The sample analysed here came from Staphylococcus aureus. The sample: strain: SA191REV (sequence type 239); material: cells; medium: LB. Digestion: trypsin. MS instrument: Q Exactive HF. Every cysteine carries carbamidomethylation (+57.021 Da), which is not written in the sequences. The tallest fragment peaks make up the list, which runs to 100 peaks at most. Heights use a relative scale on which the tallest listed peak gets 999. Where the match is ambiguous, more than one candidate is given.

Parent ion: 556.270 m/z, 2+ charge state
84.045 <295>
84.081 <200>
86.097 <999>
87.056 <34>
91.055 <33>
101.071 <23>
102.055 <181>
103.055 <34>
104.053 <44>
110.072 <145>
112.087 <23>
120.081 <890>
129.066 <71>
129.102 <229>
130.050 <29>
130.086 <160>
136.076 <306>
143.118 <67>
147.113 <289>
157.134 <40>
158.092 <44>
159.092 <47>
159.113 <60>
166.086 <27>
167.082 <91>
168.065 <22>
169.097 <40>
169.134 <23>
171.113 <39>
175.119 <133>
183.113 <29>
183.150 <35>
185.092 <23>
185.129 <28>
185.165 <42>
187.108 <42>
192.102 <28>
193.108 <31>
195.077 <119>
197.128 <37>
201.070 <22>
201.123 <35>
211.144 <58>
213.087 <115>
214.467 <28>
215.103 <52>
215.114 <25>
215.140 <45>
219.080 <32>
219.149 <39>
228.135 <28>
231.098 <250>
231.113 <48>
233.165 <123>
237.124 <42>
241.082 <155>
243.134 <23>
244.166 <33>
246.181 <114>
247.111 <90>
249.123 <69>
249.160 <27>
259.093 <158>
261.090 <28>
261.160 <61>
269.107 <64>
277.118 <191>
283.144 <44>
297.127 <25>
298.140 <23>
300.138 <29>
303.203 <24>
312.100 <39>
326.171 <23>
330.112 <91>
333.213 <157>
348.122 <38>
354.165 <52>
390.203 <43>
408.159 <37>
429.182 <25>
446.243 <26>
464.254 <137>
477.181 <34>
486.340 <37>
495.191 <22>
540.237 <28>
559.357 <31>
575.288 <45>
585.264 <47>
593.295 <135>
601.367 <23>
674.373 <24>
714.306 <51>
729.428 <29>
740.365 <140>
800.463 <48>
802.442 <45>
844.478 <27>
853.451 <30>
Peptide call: EELFEMSVK (confident, 99%)
Modified residues: none | Backbone bonds with an ion: 7 of 8 | Residues whose order the peaks leave open: none
Annotation: imm. E-H2O (84.05); imm. K-NH3 (84.08); imm. L/I (86.10); a1 (102.06); imm. M (104.05); imm. F (120.08); y1-H2O (129.10); y1-NH3 (130.09); y1 (147.11); SV-CO internal (159.11); SV-H2O internal (169.10); SV internal (187.11); MS-H2O internal (201.07); EL-CO internal (215.14); MS internal (219.08); a2 (231.10); LF-CO internal (233.17); b2-H2O (241.08); EL internal (243.13); y2 (246.18); FE-CO internal (249.12); b2 (259.09); EM internal (261.09); LF internal (261.16); FE internal (277.12); EMS-H2O internal (330.11); y3 (333.21); EMS internal (348.12); b3-H2O (354.17); ELF internal (390.20); FEM internal (408.16); y4-H2O (446.24); y4 (464.25); FEMS internal (495.19); y5-H2O (575.29); y5 (593.30); y6 (740.37); y7 (853.45)